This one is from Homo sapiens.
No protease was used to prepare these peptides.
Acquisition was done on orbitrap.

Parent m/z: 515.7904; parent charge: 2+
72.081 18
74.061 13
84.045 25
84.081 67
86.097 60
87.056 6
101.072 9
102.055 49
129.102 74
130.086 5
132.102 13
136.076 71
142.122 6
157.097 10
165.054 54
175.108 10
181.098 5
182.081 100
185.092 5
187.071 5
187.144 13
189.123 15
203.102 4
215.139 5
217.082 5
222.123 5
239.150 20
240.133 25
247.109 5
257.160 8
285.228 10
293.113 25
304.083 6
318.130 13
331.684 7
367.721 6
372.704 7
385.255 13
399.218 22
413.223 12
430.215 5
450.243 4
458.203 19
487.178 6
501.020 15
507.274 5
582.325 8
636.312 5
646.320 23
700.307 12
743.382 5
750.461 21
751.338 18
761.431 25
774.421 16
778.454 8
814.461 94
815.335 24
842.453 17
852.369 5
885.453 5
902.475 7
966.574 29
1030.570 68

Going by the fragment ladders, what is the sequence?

The precursor at m/z 515.7904, charge 2+, has a neutral mass of 1029.566 Da.

For the y series, read from the C-terminus and start from water plus a proton (19.018):
y1 132.102: +113.084 = L/I
y2 189.123: +57.021 = G
y? 646.320: +457.197 = a stretch of undetermined residues
y? 774.421: +128.101 = K
y? 902.475: +128.054 = Q
Mass difference, last y ion to MH+: 128.10 = K

b ladder, read from the N-terminal end, beginning with a proton (1.007):
b2 257.160: +256.153 = a gap consistent with K + Q
b3 385.255: +128.095 = K
b? 743.382: +358.127 = a stretch of undetermined residues
b? 842.453: +99.071 = V
Step from the final b ion to the whole peptide (MH+ - H2O): 170.11 = a gap consistent with A + V, or G + L/I

Together the steps give KQK<gap 358.127>VGL, with each open stretch written as its mass. Leu and Ile weigh the same, so both are written L.

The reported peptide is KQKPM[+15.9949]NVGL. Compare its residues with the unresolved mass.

The gap of 358.127 is PM[+15.9949]N, calculated 358.131.
Whole peptide: calculated 1029.564 Da, measured 1029.566.

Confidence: 0.99
Peaks accounted for:
- 814.461: a7
- 1030.570: precursor
- 84.081: immonium K-NH3
- 86.097: immonium L/I
- 240.133: b2-NH3
- 84.045: immonium Q-NH3
- 646.320: y6
- 239.150: b2-H2O
- 458.203: int. PM[+15.9949]NV
- 72.081: immonium V
- 842.453: b7
- 774.421: y7
- 189.123: y2
- 385.255: b3
- 132.102: y1
- 413.223: b7-NH3(2+)
- 101.072: immonium Q
- 778.454: b7-CH4SO
- 257.160: b2
- 582.325: y6-CH4SO
- 902.475: y8
- 87.056: immonium N
- 743.382: b6
- 885.453: y8-NH3
- 507.274: precursor-NH3(2+)
- 450.243: b8(2+)